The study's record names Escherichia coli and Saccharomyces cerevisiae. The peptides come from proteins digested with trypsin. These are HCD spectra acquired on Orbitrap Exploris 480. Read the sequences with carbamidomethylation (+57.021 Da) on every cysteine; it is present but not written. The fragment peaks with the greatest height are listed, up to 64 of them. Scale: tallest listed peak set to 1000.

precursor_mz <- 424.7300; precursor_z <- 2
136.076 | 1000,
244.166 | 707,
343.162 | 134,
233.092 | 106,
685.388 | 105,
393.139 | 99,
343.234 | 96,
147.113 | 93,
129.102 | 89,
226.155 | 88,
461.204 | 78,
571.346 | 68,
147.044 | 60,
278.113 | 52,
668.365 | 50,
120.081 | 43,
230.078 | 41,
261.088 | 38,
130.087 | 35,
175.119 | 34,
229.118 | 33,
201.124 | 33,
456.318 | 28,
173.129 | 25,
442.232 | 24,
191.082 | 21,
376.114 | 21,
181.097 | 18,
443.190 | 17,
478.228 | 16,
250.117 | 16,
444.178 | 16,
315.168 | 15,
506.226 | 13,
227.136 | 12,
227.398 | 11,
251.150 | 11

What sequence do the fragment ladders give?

Precursor neutral mass is 847.445 Da (m/z 424.7300, charge state 2+).

y series | from C-terminus | start H2O + H+ (19.018):
y1 147.113: +128.095 = K
y2 244.166: +97.053 = P
y3 343.234: +99.068 = V
y4 456.318: +113.084 = L/I
y5 571.346: +115.028 = D
y6 685.388: +114.042 = N
Remainder from the last y ion to MH+: 163.06 = Y

Start at 1.007 (a proton) and follow the b series from the N-terminus:
b2 278.113: +277.106 = a gap, perhaps N + Y
b3 393.139: +115.026 = D
b4 506.226: +113.087 = L/I
Gap between the last b ion and the whole peptide (MH+, less water): 324.22 = a stretch of undetermined residues

With a calculated mass of 847.444 Da, YNDIVPK is the matched peptide. The mass differences alone cannot distinguish L from I.

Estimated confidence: 0.99
Ion assignments:
* 129.102 = y1-H2O
* 130.087 = y1-NH3
* 136.076 = immonium Y
* 147.113 = y1
* 201.124 = internal DI-CO
* 226.155 = y2-H2O
* 227.136 = y2-NH3
* 229.118 = internal DI
* 230.078 = internal ND
* 244.166 = y2
* 250.117 = a2
* 261.088 = b2-NH3
* 278.113 = b2
* 343.162 = internal NDI
* 343.234 = y3
* 376.114 = b3-NH3
* 393.139 = b3
* 442.232 = internal NDIV
* 456.318 = y4
* 478.228 = a4
* 506.226 = b4
* 571.346 = y5
* 668.365 = y6-NH3
* 685.388 = y6